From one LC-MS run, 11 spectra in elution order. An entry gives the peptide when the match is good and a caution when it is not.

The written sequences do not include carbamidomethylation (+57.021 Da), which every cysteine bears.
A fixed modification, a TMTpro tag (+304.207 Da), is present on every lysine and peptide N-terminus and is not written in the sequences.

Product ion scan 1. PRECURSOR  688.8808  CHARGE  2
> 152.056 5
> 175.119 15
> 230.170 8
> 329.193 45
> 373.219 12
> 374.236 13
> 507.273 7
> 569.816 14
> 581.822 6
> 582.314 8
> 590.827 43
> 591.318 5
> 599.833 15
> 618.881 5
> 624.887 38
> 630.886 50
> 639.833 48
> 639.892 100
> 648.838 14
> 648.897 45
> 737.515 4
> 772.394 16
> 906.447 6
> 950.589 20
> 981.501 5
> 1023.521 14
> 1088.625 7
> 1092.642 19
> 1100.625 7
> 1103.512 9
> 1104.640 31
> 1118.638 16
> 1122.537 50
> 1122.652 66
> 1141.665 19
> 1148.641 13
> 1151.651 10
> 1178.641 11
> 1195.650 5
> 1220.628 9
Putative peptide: KGSS(ph)PGR
Confidence in the match: 0.85
Could also be: KGS(ph)SPGR (0.10)
Chemical formula: C43[13C]14H100N13[15N]4O19P | Precursor error: +0.0 ppm | Share of listed intensity explained: 22%
What each peak is (first sequence):
p-H3PO4^2	639.892
y3	329.193
b4-H3PO4	950.589
y1	175.119
b1	737.515

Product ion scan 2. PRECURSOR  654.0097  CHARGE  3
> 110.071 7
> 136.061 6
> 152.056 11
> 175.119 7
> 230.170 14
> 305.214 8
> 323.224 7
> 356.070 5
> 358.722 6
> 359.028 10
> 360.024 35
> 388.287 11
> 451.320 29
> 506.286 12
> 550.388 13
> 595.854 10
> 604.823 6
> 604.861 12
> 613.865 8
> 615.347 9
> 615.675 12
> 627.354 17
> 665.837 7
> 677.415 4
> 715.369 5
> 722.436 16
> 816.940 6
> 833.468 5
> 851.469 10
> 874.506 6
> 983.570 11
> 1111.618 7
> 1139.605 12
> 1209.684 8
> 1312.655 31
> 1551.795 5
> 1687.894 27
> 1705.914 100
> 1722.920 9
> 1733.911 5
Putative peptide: RS(ph)VSASHEGDVK
Confidence in the match: 0.50
Could also be: RSVS(ph)ASHEGDVK (0.45)
What each peak is (first sequence):
b10-H3PO4	1312.655
y1	451.320
y4	722.436
y2	550.388
b7-H3PO4^2	506.286
y5	851.469
cleaved tag	305.214
H immonium	110.071
b6-H3PO4	874.506
b4-H3PO4^2	358.722
y5-H2O	833.468

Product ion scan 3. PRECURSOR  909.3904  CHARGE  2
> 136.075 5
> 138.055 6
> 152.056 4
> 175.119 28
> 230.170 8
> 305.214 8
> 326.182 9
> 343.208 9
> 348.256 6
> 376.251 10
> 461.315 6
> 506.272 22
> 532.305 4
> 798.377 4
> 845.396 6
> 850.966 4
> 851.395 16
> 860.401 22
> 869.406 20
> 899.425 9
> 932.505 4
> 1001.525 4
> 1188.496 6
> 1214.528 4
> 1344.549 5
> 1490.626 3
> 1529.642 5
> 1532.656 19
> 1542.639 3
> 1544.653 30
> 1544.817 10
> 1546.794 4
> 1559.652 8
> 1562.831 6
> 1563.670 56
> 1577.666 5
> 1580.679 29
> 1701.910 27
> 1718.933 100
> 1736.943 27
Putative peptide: ASS(ph)CETYEYPAR
Confidence in the match: 0.70
Could also be: AS(ph)SCETYEYPAR (0.25)
What each peak is (first sequence):
y1	175.119
y4	506.272
p-H3PO4^2	860.401
b1	376.251
y3	343.208
y3-NH3	326.182
y7	899.425
cleaved tag	305.214
a1	348.256
y9	1188.496
Y immonium	136.075
y11-H3PO4	1344.549
y6	798.377
b3-H3PO4	532.305
b8-H3PO4	1214.528

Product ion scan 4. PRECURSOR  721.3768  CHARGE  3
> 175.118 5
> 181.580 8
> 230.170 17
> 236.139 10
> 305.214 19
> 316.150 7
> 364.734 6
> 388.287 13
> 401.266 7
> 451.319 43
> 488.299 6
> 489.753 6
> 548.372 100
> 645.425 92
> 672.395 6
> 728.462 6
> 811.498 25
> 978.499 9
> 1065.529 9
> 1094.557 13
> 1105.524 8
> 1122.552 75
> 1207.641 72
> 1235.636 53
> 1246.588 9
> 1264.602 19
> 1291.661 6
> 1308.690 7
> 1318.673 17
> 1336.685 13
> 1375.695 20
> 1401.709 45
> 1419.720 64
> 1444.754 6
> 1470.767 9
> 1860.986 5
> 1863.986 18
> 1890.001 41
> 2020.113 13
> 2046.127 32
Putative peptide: RQEMESGITT(ph)PPK
Confidence in the match: 0.99
Chemical formula: C77[13C]14H155N20[15N]4O31PS | Precursor error: -0.6 ppm | Share of listed intensity explained: 65% | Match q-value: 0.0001
What each peak is:
y2	548.372
y3	645.425
b7	1122.552
a8	1207.641
b10-H3PO4	1419.720
b8	1235.636
y1	451.319
cleaved tag	305.214
b9-H2O	1318.673
a7	1094.557
b9	1336.685
b6	1065.529
b5	978.499
b7-NH3	1105.524
a9	1308.690
y4-H3PO4	728.462
b5^2	489.753
y4-H3PO4^2	364.734

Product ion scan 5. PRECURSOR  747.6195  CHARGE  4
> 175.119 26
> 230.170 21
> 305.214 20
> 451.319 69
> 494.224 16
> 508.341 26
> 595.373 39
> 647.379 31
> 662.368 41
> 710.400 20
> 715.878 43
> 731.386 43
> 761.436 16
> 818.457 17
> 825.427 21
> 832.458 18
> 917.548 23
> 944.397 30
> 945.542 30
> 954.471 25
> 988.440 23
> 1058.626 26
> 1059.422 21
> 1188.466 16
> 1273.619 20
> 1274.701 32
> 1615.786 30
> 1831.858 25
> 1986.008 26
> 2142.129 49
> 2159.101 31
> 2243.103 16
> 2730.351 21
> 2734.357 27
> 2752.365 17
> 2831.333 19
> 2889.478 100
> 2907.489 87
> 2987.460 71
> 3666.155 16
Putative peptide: RADANLLTDTGTESSPRS(ph)PVCSLR
Confidence in the match: 0.50
Could also be: RADANLLTDTGTESS(ph)PRSPVCSLR (0.25); RADANLLTDTGTES(ph)SPRSPVCSLR (0.05)
What each peak is (first sequence):
p	2987.460
y6	731.386
b9	1274.701
b3	647.379
b18-H3PO4	2159.101
y15-H3PO4	1615.786
b6	945.542
b7	1058.626
y1	175.119
y17-H3PO4	1831.858
a6	917.548
cleaved tag	305.214
b5	832.458
y21-H3PO4	2243.103

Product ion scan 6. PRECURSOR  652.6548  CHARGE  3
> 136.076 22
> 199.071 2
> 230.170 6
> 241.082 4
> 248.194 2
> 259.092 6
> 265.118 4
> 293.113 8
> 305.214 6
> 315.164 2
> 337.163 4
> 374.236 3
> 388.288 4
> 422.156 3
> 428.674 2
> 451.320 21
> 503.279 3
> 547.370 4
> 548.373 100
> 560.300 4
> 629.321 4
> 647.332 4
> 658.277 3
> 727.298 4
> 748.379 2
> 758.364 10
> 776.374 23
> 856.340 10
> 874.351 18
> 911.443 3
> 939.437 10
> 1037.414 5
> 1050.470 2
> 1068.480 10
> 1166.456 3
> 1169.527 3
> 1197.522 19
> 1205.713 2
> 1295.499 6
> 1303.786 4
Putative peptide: S(ph)EGSEYEEIPK
Confidence in the match: 0.70
Could also be: S(ph)EGSEYEELPK (0.30)
What each peak is (first sequence):
y2	548.373
b5-H3PO4	776.374
Y immonium	136.076
y1	451.320
b8-H3PO4	1197.522
b5	874.351
b5-H2O	856.340
b6-H3PO4	939.437
b7-H3PO4	1068.480
int. EY	293.113
int. EE	259.092
cleaved tag	305.214
b8	1295.499
b6	1037.414
b4-H2O	727.298
b4-H3PO4	647.332
b3-H3PO4	560.300
int. EE-H2O	241.082
int. EY-CO	265.118
b3	658.277
b7	1166.456
b2-H3PO4	503.279
int. EYE	422.156

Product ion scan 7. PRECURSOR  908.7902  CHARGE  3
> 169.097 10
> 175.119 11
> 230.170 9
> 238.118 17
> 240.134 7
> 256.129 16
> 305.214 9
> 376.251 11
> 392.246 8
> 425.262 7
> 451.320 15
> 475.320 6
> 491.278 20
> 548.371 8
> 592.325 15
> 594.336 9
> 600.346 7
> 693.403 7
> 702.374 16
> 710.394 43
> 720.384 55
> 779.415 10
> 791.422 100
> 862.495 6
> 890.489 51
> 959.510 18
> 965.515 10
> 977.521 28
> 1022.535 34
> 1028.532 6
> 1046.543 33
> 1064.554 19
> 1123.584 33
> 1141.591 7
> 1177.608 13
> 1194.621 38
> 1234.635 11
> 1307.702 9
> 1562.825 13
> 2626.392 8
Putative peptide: ADTQAVSSPASLATGSVS(ph)PSTHLR
Confidence in the match: 0.98
Chemical formula: C105[13C]7H188N31[15N]2O43P | Precursor error: +1.3 ppm | Share of listed intensity explained: 84%
What each peak is:
b5	791.422
b4	720.384
b6	890.489
y6	710.394
y12-H3PO4	1194.621
y10-H3PO4	1022.535
y11-H3PO4	1123.584
b8-H2O	1046.543
b7	977.521
b2	491.278
b8	1064.554
b7-H2O	959.510
int. SPA-H2O	238.118
b4-H2O	702.374
int. SPA	256.129
b3	592.325
y16-H3PO4	1562.825
b1	376.251
y1	175.119
y9-H3PO4	965.515
int. PA	169.097
y7-H3PO4	779.415
cleaved tag	305.214
y13-H3PO4	1307.702
y3	425.262
a6	862.495

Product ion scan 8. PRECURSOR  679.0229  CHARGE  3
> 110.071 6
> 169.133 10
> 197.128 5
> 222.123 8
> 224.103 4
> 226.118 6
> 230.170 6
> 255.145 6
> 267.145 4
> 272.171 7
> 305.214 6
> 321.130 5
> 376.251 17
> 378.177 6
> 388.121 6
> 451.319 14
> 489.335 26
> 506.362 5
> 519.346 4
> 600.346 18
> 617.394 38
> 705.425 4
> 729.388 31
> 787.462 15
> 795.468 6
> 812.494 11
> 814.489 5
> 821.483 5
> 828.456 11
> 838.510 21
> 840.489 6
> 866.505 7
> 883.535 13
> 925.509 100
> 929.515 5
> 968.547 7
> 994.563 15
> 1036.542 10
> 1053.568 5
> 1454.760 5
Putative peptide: ALQTS(ph)PQPVEGTGLPR
Confidence in the match: 0.85
Could also be: ALQT(ph)SPQPVEGTGLPR (0.15)
Chemical formula: C79[13C]7H145N22[15N]2O30P | Precursor error: -0.1 ppm | Share of listed intensity explained: 63% | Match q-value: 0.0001
What each peak is (first sequence):
y9	925.509
b3	617.394
y7	729.388
b2	489.335
y6	600.346
b1	376.251
b5-H3PO4	787.462
y8	828.456
y10-NH3	1036.542
int. PV-CO	169.133
y2	272.171
cleaved tag	305.214
int. PQ	226.118
y2-NH3	255.145
y10	1053.568
int. PV	197.128

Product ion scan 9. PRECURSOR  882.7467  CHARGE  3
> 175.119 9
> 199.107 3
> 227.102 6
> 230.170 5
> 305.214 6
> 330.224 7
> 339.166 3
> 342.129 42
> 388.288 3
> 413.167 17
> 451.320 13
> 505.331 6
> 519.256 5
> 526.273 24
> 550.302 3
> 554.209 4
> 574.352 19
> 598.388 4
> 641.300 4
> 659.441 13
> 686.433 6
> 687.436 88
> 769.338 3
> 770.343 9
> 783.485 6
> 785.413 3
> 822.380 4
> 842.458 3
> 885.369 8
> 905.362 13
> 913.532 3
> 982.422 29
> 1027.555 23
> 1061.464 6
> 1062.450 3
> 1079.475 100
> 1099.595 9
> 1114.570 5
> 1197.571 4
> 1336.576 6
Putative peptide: SLS(ph)IPEDAIAADPPDEDHVDR
Confidence in the match: 0.98
Chemical formula: C103[13C]7H174N27[15N]2O44P | Precursor error: +0.0 ppm | Share of listed intensity explained: 78% | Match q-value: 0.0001
What each peak is:
y9	1079.475
b4-H3PO4	687.436
int. PED	342.129
y8	982.422
y4	526.273
b3-H3PO4	574.352
int. PEDA	413.167
y6	770.343
b8-H3PO4	1099.595
y1	175.119
y7	885.369
cleaved tag	305.214
y9-H2O	1061.464
int. PE	227.102
y12	1336.576
b2	505.331
b8	1197.571
y5	641.300
int. PPDED	554.209
y9-NH3	1062.450
b4	785.413
b6-H3PO4	913.532
int. PE-CO	199.107

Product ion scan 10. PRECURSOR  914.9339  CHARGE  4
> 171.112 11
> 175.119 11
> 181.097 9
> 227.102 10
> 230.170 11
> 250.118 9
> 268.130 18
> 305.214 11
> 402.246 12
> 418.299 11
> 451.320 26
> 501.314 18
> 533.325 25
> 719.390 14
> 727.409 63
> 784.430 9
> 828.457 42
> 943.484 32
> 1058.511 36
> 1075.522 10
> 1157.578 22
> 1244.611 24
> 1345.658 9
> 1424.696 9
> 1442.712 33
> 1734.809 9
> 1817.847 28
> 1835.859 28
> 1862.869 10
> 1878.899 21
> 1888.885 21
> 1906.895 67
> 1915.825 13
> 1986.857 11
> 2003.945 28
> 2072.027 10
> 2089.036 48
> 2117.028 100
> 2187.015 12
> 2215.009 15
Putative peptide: LDGET(ph)ASDSESRAETAPLPTSVDDTPEVLNR
Confidence in the match: 0.50
Could also be: LDGETAS(ph)DSESRAETAPLPTSVDDTPEVLNR (0.25); LDGETASDS(ph)ESRAETAPLPTSVDDTPEVLNR (0.15); LDGETASDSES(ph)RAETAPLPTSVDDTPEVLNR (0.10)
What each peak is (first sequence):
b18-H3PO4	2117.028
b16-H3PO4	1906.895
y6	727.409
y7	828.457
y9	1058.511
y13	1442.712
y8	943.484
b17-H3PO4	2003.945
b15-H3PO4	1835.859
b2	533.325
y11	1244.611
y10	1157.578
y4	501.314
b18	2215.009
b4	719.390
b15-H2O	1915.825
a18	2187.015
y3	402.246
b1	418.299
b16-H2O	1986.857
y1	175.119
cleaved tag	305.214
int. PE	227.102
b8-H3PO4	1075.522
b14-H3PO4	1734.809
y13-H2O	1424.696
y12	1345.658

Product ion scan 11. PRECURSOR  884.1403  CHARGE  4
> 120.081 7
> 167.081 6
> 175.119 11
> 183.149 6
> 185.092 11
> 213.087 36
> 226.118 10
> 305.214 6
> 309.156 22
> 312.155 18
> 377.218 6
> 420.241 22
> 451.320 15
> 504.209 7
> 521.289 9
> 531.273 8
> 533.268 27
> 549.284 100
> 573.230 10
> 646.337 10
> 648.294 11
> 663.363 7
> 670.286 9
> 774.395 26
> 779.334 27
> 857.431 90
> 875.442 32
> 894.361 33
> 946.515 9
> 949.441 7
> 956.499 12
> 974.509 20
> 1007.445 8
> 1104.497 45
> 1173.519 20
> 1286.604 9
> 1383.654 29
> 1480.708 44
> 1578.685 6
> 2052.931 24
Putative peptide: DEPQTVPDVPSFGDS(ph)PPLS(ph)PIDMDTQER
Confidence in the match: 0.70
Could also be: DEPQTVPDVPS(ph)FGDSPPLS(ph)PIDMDTQER (0.25)
What each peak is (first sequence):
b2	549.284
b5-H2O	857.431
y9	1104.497
y13-H3PO4	1480.708
int. PD	213.087
y7	894.361
b5	875.442
y12-H3PO4	1383.654
y4	533.268
y6	779.334
b4	774.395
b1	420.241
y10-H3PO4	1173.519
b6	974.509
int. VPD	312.155
b6-H2O	956.499
int. PS	185.092
y5	648.294
y1	175.119
b3	646.337
int. PQ	226.118
a2	521.289
y11-H3PO4	1286.604
a6	946.515
y8	1007.445
b2-H2O	531.273
int. PSFGD	504.209
F immonium	120.081
cleaved tag	305.214
y13	1578.685
int. PS-H2O	167.081

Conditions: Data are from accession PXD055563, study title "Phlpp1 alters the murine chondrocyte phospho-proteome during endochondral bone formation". Sampled organism(s): Mus musculus. The sample: material: chondrocytes; extract: phosphopeptide enriched (Fe-NTA); fraction: 05. Digestion: trypsin. Acquisition instrument: Orbitrap Fusion Lumos.